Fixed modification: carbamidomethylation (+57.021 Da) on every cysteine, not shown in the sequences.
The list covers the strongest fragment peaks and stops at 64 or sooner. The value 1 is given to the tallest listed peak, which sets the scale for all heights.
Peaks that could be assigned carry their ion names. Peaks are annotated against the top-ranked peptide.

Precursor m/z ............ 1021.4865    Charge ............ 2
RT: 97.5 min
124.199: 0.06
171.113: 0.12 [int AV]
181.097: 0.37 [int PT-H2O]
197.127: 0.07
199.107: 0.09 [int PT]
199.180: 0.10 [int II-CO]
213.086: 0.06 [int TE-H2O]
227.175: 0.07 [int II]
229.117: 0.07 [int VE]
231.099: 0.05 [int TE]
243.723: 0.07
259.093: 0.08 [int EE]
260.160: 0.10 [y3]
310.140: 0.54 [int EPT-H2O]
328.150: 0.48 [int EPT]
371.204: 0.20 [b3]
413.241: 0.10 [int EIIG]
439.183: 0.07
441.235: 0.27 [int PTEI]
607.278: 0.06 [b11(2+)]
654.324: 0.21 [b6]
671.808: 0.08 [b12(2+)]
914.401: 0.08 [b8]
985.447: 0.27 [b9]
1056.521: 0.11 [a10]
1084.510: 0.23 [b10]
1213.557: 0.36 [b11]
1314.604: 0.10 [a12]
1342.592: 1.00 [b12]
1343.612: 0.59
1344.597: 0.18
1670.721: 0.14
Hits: {"VDRPADEMAVEEPTEIIGA": "90%"}
Modified residues: none | Calculated monoisotopic mass: 2040.9674 Da | Precursor mass error: -4.4 ppm | Intensity explained: 82% | Backbone bonds with an ion: 8 of 18 | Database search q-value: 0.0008 | Observed mass: 2040.958 Da

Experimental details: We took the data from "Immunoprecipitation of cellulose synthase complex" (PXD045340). Sample: Arabidopsis thaliana. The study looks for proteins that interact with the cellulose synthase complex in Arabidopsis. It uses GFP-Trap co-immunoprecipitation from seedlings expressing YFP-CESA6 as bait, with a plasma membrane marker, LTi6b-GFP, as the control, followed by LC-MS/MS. Sample conditions: material: seedlings; genotype: expressing LTi6b-GFP; treatment: control bait LTi6b-GFP; time: 10 days old; extract: GFP-Trap immunoprecipitation, on-bead trypsin digest. The proteins were cleaved with trypsin. Setup: Q Exactive, HCD.